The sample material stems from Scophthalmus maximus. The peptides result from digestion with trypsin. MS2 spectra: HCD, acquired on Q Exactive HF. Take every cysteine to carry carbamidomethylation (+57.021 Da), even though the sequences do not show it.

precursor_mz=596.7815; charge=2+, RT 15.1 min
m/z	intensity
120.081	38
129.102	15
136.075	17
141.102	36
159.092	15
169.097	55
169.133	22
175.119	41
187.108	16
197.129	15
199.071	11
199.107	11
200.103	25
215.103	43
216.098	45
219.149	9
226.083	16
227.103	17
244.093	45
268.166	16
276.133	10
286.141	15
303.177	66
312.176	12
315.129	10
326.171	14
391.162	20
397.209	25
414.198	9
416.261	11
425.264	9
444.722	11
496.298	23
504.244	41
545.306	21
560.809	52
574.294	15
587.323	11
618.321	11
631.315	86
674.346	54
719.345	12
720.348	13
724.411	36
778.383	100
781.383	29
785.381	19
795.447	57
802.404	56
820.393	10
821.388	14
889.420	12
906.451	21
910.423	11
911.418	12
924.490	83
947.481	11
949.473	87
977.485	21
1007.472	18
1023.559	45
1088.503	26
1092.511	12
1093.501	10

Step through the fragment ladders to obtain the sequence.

Precursor m/z = 596.7815, charge = 2+, neutral mass = 1191.548 Da.

We read the y series from the C-terminus, starting from water plus a proton (19.018):
y1 175.119: +156.101 = R
y2 303.177: +128.058 = Q
y3 416.261: +113.084 = L/I
y4 545.306: +129.045 = E
y5 674.346: +129.040 = E
y6 802.404: +128.058 = Q
y7 949.473: +147.069 = F
Delta mass, final y ion to intact peptide (MH+): 243.08 = a mass that would fit D + Q, or E + N, or G + W

Starting from a proton (1.007), the b series reads from the N-terminus:
b2 244.093: +243.086 = a mass that would fit D + Q, or E + N, or G + W
b3 391.162: +147.069 = F

Together the steps give (243.086 Da)FQEELQR, with each open stretch written as its mass. I and L are not distinguished.

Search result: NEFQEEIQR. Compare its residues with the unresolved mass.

243.086 Da is NE, whose residues add up to 243.086.
Total: 1191.552 Da calculated, 1191.548 Da from the precursor.

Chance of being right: 99%
Labelled peaks:
y1 175.119
y2 303.177
y3 416.261
y4 545.306
y5 674.346
y6 802.404
y7 949.473
b2 244.093
b3 391.162
y6-NH3 785.381
b2-H2O 226.083
a2 216.098
Imm-F 120.081
Probably mixed in: APVEAEVAIHR [z=2] - b2 169.097, b3 268.166, y2 312.176, b4 397.209, y3 425.264, y4 496.298, y6 724.411, y7 795.447, y8 924.490, y9 1023.559